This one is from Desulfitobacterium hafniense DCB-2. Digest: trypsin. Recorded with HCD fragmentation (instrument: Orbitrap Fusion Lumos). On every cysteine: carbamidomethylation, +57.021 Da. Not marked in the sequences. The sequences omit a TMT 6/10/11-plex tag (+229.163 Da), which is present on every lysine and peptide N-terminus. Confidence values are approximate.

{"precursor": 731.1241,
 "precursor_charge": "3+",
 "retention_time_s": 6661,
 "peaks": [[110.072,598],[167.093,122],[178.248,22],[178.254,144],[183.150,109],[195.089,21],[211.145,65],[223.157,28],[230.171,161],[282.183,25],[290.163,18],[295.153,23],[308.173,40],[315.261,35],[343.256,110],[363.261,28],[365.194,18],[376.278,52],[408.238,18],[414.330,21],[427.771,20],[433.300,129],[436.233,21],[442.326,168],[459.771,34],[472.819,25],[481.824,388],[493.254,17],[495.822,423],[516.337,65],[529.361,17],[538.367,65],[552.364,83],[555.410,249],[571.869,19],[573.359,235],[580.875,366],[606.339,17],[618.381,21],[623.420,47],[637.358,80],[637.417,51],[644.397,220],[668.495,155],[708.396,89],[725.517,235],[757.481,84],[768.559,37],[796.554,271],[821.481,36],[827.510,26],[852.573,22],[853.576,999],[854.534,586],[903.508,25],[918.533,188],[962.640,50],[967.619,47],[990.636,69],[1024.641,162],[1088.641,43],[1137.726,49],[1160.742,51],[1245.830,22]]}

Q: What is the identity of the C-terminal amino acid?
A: It is lysine (K).

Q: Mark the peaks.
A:
376.28  y1 +K
433.30  y2 +G
637.36  y4 +GM[Oxidation]
708.40  y5 +A
821.48  y6 +L
918.53  y7 +P
459.77  y7^2
1088.64  y9 +GL
343.26  b1 +L
442.33  b2 +V
555.41  b3 +I
668.50  b4 +L
725.52  b5 +G
796.55  b6 +A
853.58  b7 +G
990.64  b8 +H
495.82  b8^2
552.36  b9^2 +I
1160.74  b10 +G
580.88  b10^2
637.42  b11^2 +L
516.34  y3-CH4SO
573.36  y4-CH4SO
644.40  y5-CH4SO
757.48  y6-CH4SO
854.53  y7-CH4SO
427.77  y7-CH4SO^2
967.62  y8-CH4SO
1024.64  y9-CH4SO
1137.73  y10-CH4SO
571.87  b10-H2O^2
315.26  a1
414.33  a2
768.56  a6
962.64  a8
167.09  internal GH-CO
183.15  internal LP-CO
195.09  internal GH
211.15  internal LP
282.18  internal PLA
308.17  internal GHI
365.19  internal GHIG
110.07  Imm-H
230.17  cleaved tag

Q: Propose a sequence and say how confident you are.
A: LVILGAGHIGLPLAGM[Oxidation]GK [high]

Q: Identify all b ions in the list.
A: b1, b2, b3, b4, b5, b6, b7, b8, b9, b10 and b11.

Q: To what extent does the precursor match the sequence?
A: Calculated m/z: 731.1182; error: +8.1 ppm.

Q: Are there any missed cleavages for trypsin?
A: Missed cleavages: none.